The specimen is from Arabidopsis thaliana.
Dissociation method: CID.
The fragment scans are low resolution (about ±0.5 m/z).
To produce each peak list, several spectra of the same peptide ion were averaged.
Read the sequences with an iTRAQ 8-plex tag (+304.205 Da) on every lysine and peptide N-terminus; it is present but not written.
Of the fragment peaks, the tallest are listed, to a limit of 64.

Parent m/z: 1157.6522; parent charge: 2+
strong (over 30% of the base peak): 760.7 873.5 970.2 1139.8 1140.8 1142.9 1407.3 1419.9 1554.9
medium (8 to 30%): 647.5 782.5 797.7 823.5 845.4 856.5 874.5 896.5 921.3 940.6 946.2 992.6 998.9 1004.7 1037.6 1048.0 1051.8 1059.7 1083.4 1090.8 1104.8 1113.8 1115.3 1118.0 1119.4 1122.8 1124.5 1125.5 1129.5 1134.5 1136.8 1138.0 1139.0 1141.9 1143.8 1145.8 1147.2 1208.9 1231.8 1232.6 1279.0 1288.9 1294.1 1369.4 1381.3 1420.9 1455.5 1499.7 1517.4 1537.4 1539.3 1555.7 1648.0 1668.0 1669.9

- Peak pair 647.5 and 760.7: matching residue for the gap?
  The residue matching the gap of 113.2 is leucine or isoleucine (L/I), residue mass 113.1.

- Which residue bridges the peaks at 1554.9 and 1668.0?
  The match is leucine or isoleucine (L/I): gap 113.1, residue mass 113.1.

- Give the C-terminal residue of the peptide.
  Lysine [K].

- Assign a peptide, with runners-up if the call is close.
  SALAILMNLGMIDESK, secure

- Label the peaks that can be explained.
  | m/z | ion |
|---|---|
| 647.5 | b4 |
| 760.7 | b5 |
| 782.5 | y4 |
| 873.5 | b6 |
| 874.5 | b6 iso1 |
| 1004.7 | b7 |
| 1231.8 | b9 |
| 1288.9 | b10 |
| 1419.9 | b11 |
| 1420.9 | b11 iso1 |
| 1554.9 | y11 |
| 1555.7 | y11 iso1 |
| 1648.0 | b13 |
| 1668.0 | y12 |

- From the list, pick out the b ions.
  b4, b5, b6, b7, b9, b10, b11 and b13.

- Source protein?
  Methylenetetrahydrofolate reductase (NADH) 2 (MTHFR2, O80585), residues 292 to 307.

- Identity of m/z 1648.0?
  The ion at m/z 1648.0 is b13, corresponding to the first 13 residues (SALAILMNLGMID), charge 1+.